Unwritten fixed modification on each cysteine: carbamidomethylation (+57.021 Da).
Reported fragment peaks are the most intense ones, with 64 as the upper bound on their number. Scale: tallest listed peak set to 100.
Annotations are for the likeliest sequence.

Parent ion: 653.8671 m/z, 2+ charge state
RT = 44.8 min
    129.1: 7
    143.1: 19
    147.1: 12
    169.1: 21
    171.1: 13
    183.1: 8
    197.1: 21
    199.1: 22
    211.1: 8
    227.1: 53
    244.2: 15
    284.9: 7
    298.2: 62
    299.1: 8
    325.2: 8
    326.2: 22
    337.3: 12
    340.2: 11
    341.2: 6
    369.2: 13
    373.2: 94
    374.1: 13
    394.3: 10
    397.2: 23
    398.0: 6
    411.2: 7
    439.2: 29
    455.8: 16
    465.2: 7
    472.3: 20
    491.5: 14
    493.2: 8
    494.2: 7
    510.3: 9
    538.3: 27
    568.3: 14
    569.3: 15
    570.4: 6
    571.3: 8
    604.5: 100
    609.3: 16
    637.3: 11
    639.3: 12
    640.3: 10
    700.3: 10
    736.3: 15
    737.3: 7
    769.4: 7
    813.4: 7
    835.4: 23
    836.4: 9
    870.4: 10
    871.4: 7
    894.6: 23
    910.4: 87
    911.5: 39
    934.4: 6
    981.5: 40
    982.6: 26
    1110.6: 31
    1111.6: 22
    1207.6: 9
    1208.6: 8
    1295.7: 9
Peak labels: 147.1 y1 +K; 373.2 y3 +PE; 472.3 y4 +V; 571.3 y5 +V; 700.3 y6 +E; 813.4 y7 +I; 910.4 y8 +P; 455.8 y8(2+); 981.5 y9 +A; 491.5 y9(2+); 1110.6 y10 +E; 1207.6 y11 +P; 604.5 y11(2+); 197.1 b2 +VP; 326.2 b3 +E; 397.2 b4 +A; 494.2 b5 +P; 736.3 b7 +IE; 835.4 b8 +V; 934.4 b9 +V; 129.1 y1-H2O; 169.1 a2; 298.2 a3; 369.2 a4; 374.1 y3 isotope; 398.0 b4 isotope; 737.3 b7 isotope; 836.4 b8 isotope; 911.5 y8 isotope; 982.6 y9 isotope; 1111.6 y10 isotope; 1208.6 y11 isotope
Match: VPEAPIEVVPEK [0.99]
Mods: none
Mass error: +1.2 ppm
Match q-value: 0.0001
Protein match: Isoform 12 of Titin (TTN, Q8WZ42-12)
Protein positions: 12959-12970
Stretches of unproven order: P10-E11

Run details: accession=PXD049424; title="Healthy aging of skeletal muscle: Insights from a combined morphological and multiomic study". Sample: Homo sapiens. Sample conditions: material: skeletal muscle biopsy; clinical group: healthy (no neuromuscular disorder); extract: whole tissue protein lysate, tryptic digest. Digested with trypsin. MS instrument: Orbitrap Fusion Lumos | fragmentation: HCD. Fragments were measured at unit resolution, so match them within 0.5 m/z.